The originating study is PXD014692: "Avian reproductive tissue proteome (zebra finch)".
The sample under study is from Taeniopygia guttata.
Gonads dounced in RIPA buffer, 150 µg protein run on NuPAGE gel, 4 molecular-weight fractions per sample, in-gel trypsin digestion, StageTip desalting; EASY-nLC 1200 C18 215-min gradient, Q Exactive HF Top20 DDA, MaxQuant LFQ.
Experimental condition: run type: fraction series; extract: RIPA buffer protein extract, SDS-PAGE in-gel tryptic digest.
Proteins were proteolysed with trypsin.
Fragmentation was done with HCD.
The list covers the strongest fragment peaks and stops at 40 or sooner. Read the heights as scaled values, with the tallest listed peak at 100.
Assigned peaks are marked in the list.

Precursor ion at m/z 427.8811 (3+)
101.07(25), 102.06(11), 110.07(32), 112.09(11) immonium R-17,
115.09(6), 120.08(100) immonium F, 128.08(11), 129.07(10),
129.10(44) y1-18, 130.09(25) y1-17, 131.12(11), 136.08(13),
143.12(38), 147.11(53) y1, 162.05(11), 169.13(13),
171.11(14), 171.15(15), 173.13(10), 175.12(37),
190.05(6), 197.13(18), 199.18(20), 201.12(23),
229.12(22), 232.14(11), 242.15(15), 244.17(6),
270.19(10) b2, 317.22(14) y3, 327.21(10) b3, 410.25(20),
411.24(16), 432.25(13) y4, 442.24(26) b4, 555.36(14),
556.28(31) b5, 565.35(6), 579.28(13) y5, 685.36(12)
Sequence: RIGDNFM(+15.99)DGLK
Reliability: 99%
PTMs: oxidation on M7; Formula: C54H88N16O18S; Calculated mass: 1280.6183 Da; Precursor error: +2.5 ppm; Bonds covered: 8 of 10; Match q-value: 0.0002; From protein: Calponin (CNN1, A0A674GBG6); Protein's organism: Taeniopygia guttata